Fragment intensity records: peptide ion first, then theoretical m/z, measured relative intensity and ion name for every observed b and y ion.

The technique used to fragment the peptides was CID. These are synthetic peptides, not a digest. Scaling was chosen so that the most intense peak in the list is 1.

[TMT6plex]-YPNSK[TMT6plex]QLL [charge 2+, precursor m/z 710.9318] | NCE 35
365.75: 0.03 (y4++)
393.23: 0.44 (b1+)
514.82: 0.09 (y7++)
524.81: 0.11 (b5++)
588.84: 0.42 (b6++)
604.33: 0.04 (b3+)
645.38: 0.66 (b7++)
691.36: 0.02 (b4+)
730.50: 0.03 (y4+)
817.53: 0.05 (y5+)
931.58: 0.02 (y6+)
1028.63: 1.00 (y7+)
1048.62: 0.01 (b5+)

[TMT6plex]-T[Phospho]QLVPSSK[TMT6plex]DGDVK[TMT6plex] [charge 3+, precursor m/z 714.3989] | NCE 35
376.28: 0.06 (y1+)
381.71: 0.01 (y5++)
411.18: 0.14 (b1+)
475.34: 0.44 (y2+)
539.24: 0.02 (b2+)
560.34: 0.04 (y6++)
590.37: 0.01 (y3+)
603.86: 0.03 (y7++)
647.39: 0.30 (y4+)
652.33: 0.16 (b3+)
690.39: 0.04 (b8++)
695.90: 1.00 (y9++)
745.43: 0.34 (y10++)
747.90: 0.15 (b9++)
751.40: 0.35 (b4+)
762.42: 0.04 (y5+)
776.41: 0.03 (b10++)
801.98: 0.19 (y11++)
833.93: 0.35 (b11++)
848.45: 0.03 (b5+)
866.01: 0.43 (y12++)
883.46: 0.03 (b12++)
935.48: 0.22 (b6+)
1390.79: 0.04 (y9+)

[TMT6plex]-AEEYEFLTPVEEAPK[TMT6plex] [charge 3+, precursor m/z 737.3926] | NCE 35
301.21: 0.02 (b1+)
376.28: 0.20 (y1+)
451.26: 0.03 (y6++)
473.33: 1.00 (y2+)
544.37: 0.16 (y3+)
550.31: 0.11 (y8++)
559.29: 0.02 (b3+)
673.41: 0.17 (y4+)
680.39: 0.12 (y10++)
722.36: 0.23 (b4+)
802.45: 0.10 (y5+)
826.44: 0.03 (y12++)
851.40: 0.07 (b5+)
890.96: 0.03 (y13++)
901.52: 0.05 (y6+)
955.49: 0.03 (y14++)
998.57: 0.23 (y7+)
1099.62: 0.04 (y8+)
1111.55: 0.16 (b7+)
1212.70: 0.45 (y9+)
1408.72: 0.03 (b10+)

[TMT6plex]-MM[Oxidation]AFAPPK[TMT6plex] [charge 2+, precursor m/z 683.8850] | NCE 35
361.21: 0.14 (b1+)
376.28: 0.39 (y1+)
430.27: 0.01 (y6++)
473.33: 0.19 (y2+)
508.25: 0.08 (b2+)
570.38: 1.00 (y3+)
579.28: 0.10 (b3+)
641.42: 0.34 (y4+)
726.35: 0.22 (b4+)
788.49: 0.16 (y5+)
797.39: 0.63 (b5+)
859.52: 0.11 (y6+)
894.44: 0.03 (b6+)
991.49: 0.02 (b7+)
1006.56: 0.07 (y7+)

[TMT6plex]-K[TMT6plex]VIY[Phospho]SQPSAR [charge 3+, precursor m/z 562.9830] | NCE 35
175.12: 0.18 (y1+)
215.62: 0.04 (y4++)
246.16: 0.07 (y2+)
294.22: 0.66 (b1++)
333.19: 0.04 (y3+)
343.75: 0.94 (b2++)
400.29: 0.58 (b3++)
430.24: 0.56 (y4+)
501.23: 0.10 (y8++)
521.81: 0.41 (b4++)
550.76: 0.70 (y9++)
558.30: 0.03 (y5+)
565.32: 0.03 (b5++)
587.43: 0.11 (b1+)
629.35: 1.00 (b6++)
645.33: 0.15 (y6+)
677.88: 0.05 (b7++)
686.50: 0.08 (b2+)
721.40: 0.12 (b8++)
756.92: 0.44 (b9++)
799.58: 0.04 (b3+)
888.36: 0.21 (y7+)
1001.45: 0.33 (y8+)
1042.61: 0.02 (b4+)
1100.51: 0.16 (y9+)
1257.70: 0.03 (b6+)

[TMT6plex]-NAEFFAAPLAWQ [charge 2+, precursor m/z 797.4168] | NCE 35
333.16: 0.09 (y2+)
404.19: 0.03 (y3+)
415.25: 0.01 (b2+)
544.29: 0.03 (b3+)
614.33: 0.74 (y5+)
685.37: 0.22 (y6+)
691.36: 0.09 (b4+)
756.40: 0.09 (y7+)
838.43: 0.09 (b5+)
903.47: 0.06 (y8+)
909.47: 0.24 (b6+)
980.50: 1.00 (b7+)
1050.54: 0.03 (y9+)
1179.58: 0.01 (y10+)
1190.64: 0.08 (b9+)
1261.68: 0.29 (b10+)
1447.76: 0.05 (b11+)

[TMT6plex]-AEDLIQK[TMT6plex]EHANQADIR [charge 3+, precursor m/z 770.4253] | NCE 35
288.20: 0.17 (y2+)
430.25: 0.01 (b2+)
545.28: 0.09 (b3+)
628.88: 0.02 (b7++)
658.36: 0.02 (b4+)
693.41: 0.07 (b8++)
705.89: 0.04 (y10++)
716.37: 0.21 (y6+)
761.94: 0.06 (b9++)
787.41: 0.02 (y7+)
797.45: 0.03 (b10++)
854.48: 0.04 (b11++)
883.00: 0.05 (y13++)
899.50: 0.01 (b6+)
918.50: 0.02 (b12++)
924.46: 0.03 (y8+)
940.51: 0.01 (y14++)
954.02: 0.02 (b13++)
1011.54: 1.00 (b14++)
1068.08: 0.06 (b15++)
1385.80: 0.02 (b8+)

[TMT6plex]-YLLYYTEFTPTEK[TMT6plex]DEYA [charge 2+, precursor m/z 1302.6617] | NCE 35
393.23: 0.22 (b1+)
506.32: 0.74 (b2+)
591.30: 0.06 (y8++)
619.40: 0.78 (b3+)
641.82: 0.01 (y9++)
782.46: 0.91 (b4+)
854.45: 0.21 (y5+)
945.53: 0.43 (b5+)
983.49: 0.07 (y6+)
993.46: 0.04 (y14++)
1046.58: 0.26 (b6+)
1050.01: 0.13 (y15++)
1054.57: 0.03 (b13++)
1084.54: 0.04 (y7+)
1106.55: 0.03 (y16++)
1112.08: 0.49 (b14++)
1175.62: 0.53 (b7+)
1176.61: 0.97 (b15++)
1181.59: 1.00 (y8+)
1258.14: 0.09 (b16++)
1282.64: 0.51 (y9+)
1322.69: 0.21 (b8+)
1423.73: 0.28 (b9+)
1429.70: 0.28 (y10+)
1558.75: 0.10 (y11+)
1621.84: 0.04 (b11+)
1659.80: 0.18 (y12+)
1822.86: 0.09 (y13+)
1985.92: 0.06 (y14+)